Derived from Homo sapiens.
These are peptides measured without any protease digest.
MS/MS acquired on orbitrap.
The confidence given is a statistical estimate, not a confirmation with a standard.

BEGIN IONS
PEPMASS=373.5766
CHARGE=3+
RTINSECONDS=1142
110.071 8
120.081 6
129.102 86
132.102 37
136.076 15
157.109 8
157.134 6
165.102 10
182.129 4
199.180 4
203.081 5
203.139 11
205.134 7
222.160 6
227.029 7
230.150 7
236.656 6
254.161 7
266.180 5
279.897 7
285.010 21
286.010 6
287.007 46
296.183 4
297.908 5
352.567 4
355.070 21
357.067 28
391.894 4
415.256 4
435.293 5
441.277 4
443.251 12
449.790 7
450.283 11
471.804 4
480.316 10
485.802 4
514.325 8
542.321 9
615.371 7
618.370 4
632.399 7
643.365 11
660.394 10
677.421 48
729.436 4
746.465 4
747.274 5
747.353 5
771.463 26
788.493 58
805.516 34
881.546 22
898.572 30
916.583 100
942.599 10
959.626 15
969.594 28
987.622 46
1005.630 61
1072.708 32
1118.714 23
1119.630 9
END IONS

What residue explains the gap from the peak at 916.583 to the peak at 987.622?
With a residue mass of 71.037, alanine (A) matches the gap of 71.039.

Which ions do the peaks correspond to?
y1 at 132.102 | y2 at 203.139 | b2 2+ at 157.109 | b5 at 660.394 | b6 at 788.493 | b7 at 916.583 | b8 at 987.622 | b2-NH3 at 296.183 | b3-NH3 at 443.251 | b4-NH3 at 542.321 | b5-NH3 at 643.365 | b6-NH3 at 771.463 | b7-H2O at 898.572 | b7-H2O 2+ at 449.790 | b7-NH3 2+ at 450.283 | b8-NH3 2+ at 485.802 | a5 at 632.399 | a8 at 959.626 | parent at 1118.714 | F immonium at 120.081

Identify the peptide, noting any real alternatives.
1. RRFVTKKAL (99%)